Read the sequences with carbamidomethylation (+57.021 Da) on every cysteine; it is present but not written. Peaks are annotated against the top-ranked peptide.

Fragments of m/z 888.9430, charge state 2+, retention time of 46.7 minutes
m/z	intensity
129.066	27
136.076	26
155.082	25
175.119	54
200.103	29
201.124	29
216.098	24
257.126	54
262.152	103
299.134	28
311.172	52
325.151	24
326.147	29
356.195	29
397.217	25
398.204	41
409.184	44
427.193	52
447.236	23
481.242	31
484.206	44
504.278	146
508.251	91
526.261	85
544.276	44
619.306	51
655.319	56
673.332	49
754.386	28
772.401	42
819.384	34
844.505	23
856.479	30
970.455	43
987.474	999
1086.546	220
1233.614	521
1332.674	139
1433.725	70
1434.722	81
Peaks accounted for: 175.119 y1, 262.152 y2, 504.278 y4, 619.306 y5, 819.384 y7, 987.474 y9, 1086.546 y10, 1233.614 y11, 1332.674 y12, 1433.725 y13, 129.066 b2, 200.103 b3, 257.126 b4, 544.276 b7, 970.455 y9-17, 326.147 b5-18, 427.193 b6-18, 526.261 b7-18, 673.332 b8-18, 772.401 b9-18, 201.124 int. TV, 216.098 int. AGS, 484.206 int. PAAED, 1434.722 y13 isotope
Best candidate: GAAGSTVFVPAAEDIESR (prob. 0.99)
Elemental formula: C76H121N21O28
Theoretical neutral mass: 1775.8690 Da
Precursor mass error: +1.4 ppm
Explained intensity: 84%
Bond coverage: 13 of 17
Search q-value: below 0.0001
Order not fixed by the main ion series: G1-A2, P10-A11, A12-E13, I15-E16

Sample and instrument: Peptides were generated by digestion with trypsin. Fragmentation was done with HCD.